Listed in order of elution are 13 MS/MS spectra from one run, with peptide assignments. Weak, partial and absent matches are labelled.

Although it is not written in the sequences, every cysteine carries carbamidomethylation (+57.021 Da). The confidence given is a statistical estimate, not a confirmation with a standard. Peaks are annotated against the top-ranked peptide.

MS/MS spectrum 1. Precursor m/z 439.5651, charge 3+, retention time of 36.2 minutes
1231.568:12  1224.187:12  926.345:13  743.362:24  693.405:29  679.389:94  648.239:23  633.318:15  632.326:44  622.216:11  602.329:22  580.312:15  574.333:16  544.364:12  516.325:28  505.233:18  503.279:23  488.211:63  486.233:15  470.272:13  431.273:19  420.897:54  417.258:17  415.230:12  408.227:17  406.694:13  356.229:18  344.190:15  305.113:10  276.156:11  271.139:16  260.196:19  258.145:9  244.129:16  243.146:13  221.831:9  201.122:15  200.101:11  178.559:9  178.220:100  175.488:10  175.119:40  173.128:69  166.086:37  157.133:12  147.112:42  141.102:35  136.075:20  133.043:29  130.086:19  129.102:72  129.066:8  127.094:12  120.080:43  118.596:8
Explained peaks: {"129.102": "y1-H2O", "632.326": "y5", "147.112": "y1", "743.362": "y6-NH3", "503.279": "y4", "260.196": "y2", "130.086": "y1-NH3", "356.229": "b2", "470.272": "b4"}
Best hit: K[GG]LGGSQEDQIK
Reliability: good, 90%

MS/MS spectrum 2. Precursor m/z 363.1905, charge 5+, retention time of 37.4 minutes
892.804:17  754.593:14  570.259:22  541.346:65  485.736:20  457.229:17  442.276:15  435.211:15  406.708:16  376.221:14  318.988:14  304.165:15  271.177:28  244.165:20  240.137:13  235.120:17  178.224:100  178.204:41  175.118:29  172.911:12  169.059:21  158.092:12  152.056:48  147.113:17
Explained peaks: {"175.118": "y1", "570.259": "y4", "485.736": "y7²⁺", "406.708": "y5²⁺", "304.165": "y2", "435.211": "y6²⁺", "158.092": "y1-NH3"}
Best hit: TKDGVVEITGK[GG]HEER
Reliability: good, 90%

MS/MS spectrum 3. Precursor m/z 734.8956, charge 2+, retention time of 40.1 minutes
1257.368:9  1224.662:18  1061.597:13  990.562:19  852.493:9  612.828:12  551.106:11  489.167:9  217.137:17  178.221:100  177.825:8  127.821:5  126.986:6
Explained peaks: {"990.562": "y8", "1224.662": "y10", "217.137": "a2", "1061.597": "y9", "612.828": "y10²⁺"}
Best hit: MIYASSKDAIK[GG]K
Reliability: tentative, 45%
Lower-ranked matches: MIYASSK[GG]DAIKK [speculative, 30%]; MIYASSKDAIKK[GG] [speculative, 10%]
Positional isomers that this scan does not fully resolve.

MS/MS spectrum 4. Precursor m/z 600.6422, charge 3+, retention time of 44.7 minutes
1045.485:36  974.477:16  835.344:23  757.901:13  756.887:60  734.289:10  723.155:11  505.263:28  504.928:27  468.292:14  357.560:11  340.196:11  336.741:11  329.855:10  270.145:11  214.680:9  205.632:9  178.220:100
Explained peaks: {"756.887": "y12²⁺", "1045.485": "y9", "505.263": "y12³⁺ 13C", "504.928": "y12³⁺", "835.344": "y7", "468.292": "PK[GG]K internal", "270.145": "b3-H2O", "734.289": "y6"}
Best hit: SSLPK[GG]KPITDDDVDR
Reliability: tentative, 55%
Lower-ranked matches: SSLPKK[GG]PITDDDVDR [speculative, 35%]
Positional isomers that this scan does not fully resolve.

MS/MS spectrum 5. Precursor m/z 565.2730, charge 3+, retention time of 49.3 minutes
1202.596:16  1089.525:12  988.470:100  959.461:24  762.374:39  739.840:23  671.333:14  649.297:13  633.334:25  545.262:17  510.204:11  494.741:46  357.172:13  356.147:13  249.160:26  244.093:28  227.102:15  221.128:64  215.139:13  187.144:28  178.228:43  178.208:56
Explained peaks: {"988.470": "y7", "221.128": "a2", "494.741": "y7²⁺", "762.374": "y5", "187.144": "LT-CO internal", "244.093": "DQ internal", "633.334": "y4", "545.262": "y8²⁺", "1202.596": "y9", "227.102": "PE internal", "215.139": "LT internal", "356.147": "PEE internal", "1089.525": "y8"}
Best hit: TFDQLTPEESK[GG]ER
Reliability: good, 90%

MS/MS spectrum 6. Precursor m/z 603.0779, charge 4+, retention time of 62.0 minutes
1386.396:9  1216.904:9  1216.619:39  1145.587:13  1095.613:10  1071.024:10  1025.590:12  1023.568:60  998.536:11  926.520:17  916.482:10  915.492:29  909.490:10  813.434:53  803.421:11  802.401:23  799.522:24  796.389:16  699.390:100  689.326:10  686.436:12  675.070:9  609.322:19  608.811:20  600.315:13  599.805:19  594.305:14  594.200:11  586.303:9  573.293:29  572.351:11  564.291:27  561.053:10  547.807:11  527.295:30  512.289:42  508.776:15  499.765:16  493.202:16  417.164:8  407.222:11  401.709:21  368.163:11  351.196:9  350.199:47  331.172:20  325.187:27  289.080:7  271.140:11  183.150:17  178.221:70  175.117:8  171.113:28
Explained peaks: {"699.390": "y5", "1023.568": "y8", "813.434": "y6", "350.199": "y5²⁺", "512.289": "y8²⁺", "171.113": "b2", "325.187": "PLN internal", "926.520": "y7", "493.202": "PEEH internal", "547.807": "y9²⁺", "407.222": "y6²⁺", "998.536": "y17-NH3²⁺", "689.326": "PEEHPV internal", "909.490": "y7-NH3", "175.117": "y1"}
Best hit: VAPEEHPVLLTEAPLNPK[GG]ANR
Reliability: good, 90%

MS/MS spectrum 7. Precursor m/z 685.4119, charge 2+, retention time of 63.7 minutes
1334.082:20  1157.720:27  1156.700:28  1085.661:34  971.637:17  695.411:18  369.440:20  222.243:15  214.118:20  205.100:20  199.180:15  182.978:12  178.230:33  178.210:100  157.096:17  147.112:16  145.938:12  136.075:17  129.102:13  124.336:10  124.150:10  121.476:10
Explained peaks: {"1085.661": "y10", "1156.700": "y11", "214.118": "b3", "147.112": "y1", "129.102": "y1-H2O"}
Best hit: GGVAGGSILK[GG]GVLK
Reliability: good, 90%

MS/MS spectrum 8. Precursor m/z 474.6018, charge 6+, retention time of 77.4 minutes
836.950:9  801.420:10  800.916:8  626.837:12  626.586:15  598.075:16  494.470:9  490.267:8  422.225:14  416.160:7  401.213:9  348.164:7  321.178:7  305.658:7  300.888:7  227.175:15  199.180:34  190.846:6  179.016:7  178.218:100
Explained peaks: {"199.180": "a2", "227.175": "b2", "422.225": "y4", "801.420": "y14²⁺ 13C", "800.916": "y14²⁺", "321.178": "y3"}
Best hit: LLLPGELAKHAVSEGTKAVTK[GG]YTSSK
Reliability: speculative, 25%
Lower-ranked matches: LLLPGELAKHAVSEGTK[GG]AVTKYTSSK [speculative, 25%]; LLLPGELAK[GG]HAVSEGTKAVTKYTSSK [speculative, 10%]
Positional isomers that this scan does not fully resolve.

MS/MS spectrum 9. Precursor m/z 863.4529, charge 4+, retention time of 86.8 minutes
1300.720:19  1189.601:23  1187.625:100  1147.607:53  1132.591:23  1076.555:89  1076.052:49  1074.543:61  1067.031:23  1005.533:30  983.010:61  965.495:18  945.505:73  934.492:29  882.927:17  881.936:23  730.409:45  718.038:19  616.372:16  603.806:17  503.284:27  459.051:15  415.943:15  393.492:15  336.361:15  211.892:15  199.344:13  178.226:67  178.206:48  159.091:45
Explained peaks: {"1187.625": "y10", "1076.555": "b10", "945.505": "y8", "983.010": "b18²⁺", "1074.543": "y9", "1147.607": "b11", "1076.052": "b19²⁺", "730.409": "y6", "159.091": "W immonium", "1005.533": "b9", "934.492": "b8", "503.284": "y4", "1132.591": "b20²⁺", "1067.031": "b19-H2O²⁺", "1300.720": "y11", "616.372": "y5"}
Best hit: IQELAHELAAAK[GG]ATTSTNWILESQNINELK
Reliability: good, 90%

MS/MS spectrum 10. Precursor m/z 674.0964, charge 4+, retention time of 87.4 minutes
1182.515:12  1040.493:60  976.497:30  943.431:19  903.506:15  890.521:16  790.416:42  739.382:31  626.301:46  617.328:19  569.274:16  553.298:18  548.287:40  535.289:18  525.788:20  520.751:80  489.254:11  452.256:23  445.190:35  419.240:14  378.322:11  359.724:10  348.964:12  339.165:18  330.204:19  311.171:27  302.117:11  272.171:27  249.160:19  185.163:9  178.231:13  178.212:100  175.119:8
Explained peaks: {"520.751": "y10²⁺", "1040.493": "y10", "626.301": "y6", "739.382": "y7", "976.497": "y10-CH4SO", "452.256": "b5-H2O", "943.431": "y9", "339.165": "b4-H2O", "553.298": "b6-H2O", "569.274": "y5", "302.117": "PGM[Oxidation] internal"}
Best hit: EGGLLTLAGAK[GG]AALDGTPGM[Oxidation]IGYGMAK
Reliability: tentative, 60%

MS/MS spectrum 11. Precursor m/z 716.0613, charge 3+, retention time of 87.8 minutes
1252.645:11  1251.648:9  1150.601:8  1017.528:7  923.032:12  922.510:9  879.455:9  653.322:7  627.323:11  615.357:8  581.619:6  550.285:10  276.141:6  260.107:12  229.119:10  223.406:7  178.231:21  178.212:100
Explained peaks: {"1252.645": "y10 13C", "550.285": "y4", "879.455": "y6", "1251.648": "y10", "922.510": "y16²⁺", "1150.601": "y9"}
Best hit: GASSPGILVLTTGLSK[GG]PFMR
Reliability: good, 90%

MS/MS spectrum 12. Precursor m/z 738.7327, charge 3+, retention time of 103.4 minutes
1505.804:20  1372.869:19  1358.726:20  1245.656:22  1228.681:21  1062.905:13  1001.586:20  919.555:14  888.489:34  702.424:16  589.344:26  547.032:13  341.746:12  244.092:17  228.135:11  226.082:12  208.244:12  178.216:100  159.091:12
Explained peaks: {"888.489": "y7", "589.344": "y4", "1245.656": "y10", "1505.804": "y12", "1358.726": "y11", "1001.586": "y8", "244.092": "b2", "702.424": "y5", "226.082": "b2-H2O"}
Best hit: ENAPAIIFIDEIDAIATK[GG]R
Reliability: good, 90%

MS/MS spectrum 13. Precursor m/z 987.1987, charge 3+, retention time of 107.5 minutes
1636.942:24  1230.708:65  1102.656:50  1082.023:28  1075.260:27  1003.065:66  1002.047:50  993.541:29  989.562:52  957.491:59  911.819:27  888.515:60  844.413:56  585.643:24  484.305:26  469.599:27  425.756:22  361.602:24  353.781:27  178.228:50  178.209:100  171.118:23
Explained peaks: {"1230.708": "y12", "888.515": "y8", "957.491": "b8", "844.413": "b7", "989.562": "y9", "1002.047": "y18²⁺", "1102.656": "y10", "993.541": "y18-NH3²⁺"}
Best hit: IPELDFEIPAFSQK[GG]GALTTVEGLITR
Reliability: tentative, 60%

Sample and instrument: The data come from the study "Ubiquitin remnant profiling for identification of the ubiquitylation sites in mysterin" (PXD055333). The sample material stems from Homo sapiens. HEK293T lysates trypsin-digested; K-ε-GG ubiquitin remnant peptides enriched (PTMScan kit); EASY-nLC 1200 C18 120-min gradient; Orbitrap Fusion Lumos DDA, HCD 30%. The sample: strain: HEK293T; material: cells; genotype: mysterin wild type overexpression; extract: K-ε-GG ubiquitin remnant peptide enrichment. The sample was digested using trypsin. How were the spectra acquired? On Orbitrap Fusion Lumos, using HCD.